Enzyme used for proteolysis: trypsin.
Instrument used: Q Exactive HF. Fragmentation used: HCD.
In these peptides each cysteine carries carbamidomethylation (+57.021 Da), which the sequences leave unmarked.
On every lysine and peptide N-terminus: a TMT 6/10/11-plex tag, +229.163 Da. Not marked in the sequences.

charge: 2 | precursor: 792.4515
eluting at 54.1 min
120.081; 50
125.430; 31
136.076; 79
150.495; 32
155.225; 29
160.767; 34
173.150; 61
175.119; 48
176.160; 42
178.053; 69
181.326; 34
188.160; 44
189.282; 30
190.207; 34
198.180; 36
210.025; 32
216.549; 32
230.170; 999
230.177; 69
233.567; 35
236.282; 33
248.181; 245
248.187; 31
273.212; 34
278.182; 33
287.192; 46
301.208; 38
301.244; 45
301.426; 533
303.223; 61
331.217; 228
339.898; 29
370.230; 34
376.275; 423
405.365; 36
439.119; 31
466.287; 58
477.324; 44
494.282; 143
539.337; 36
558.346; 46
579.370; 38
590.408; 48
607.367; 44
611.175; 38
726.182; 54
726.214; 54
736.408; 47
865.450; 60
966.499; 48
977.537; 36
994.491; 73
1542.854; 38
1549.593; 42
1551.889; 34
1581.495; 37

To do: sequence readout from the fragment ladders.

Given a precursor m/z of 792.4515 and a charge of 2+, the neutral mass equals 1582.888 Da.

y ladder (C-terminus first), start = water + proton (19.018):
y1 376.275: +357.257 = K(+229.16)
y2 477.324: +101.049 = T
y3 590.408: +113.084 = L/I
y ion 977.537: +387.129 = a gap (residues unknown)
What is left from the last y ion to MH+: 606.36 = a gap (residues unknown)

b ladder from the N-terminus, baseline proton = 1.007:
b1 331.217: +330.210 = T with the terminal +229.16
b2 494.282: +163.065 = Y
b3 607.367: +113.085 = L/I
b4 736.408: +129.041 = E
b5 865.450: +129.042 = E
b6 994.491: +129.041 = E
Last b -> MH+ - H2O (whole peptide): 571.39 = a gap (residues unknown)

So the match is TYLEEELTK, and its mass works out to 1582.886 Da. The ladders do not distinguish L from I.

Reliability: confident
Annotated peaks: 136.076 -> imm Y; 230.170 -> cleaved tag; 303.223 -> a1; 331.217 -> b1; 376.275 -> y1; 466.287 -> a2; 477.324 -> y2; 494.282 -> b2; 579.370 -> a3; 590.408 -> y3; 607.367 -> b3; 736.408 -> b4; 865.450 -> b5; 966.499 -> a6; 977.537 -> y6; 994.491 -> b6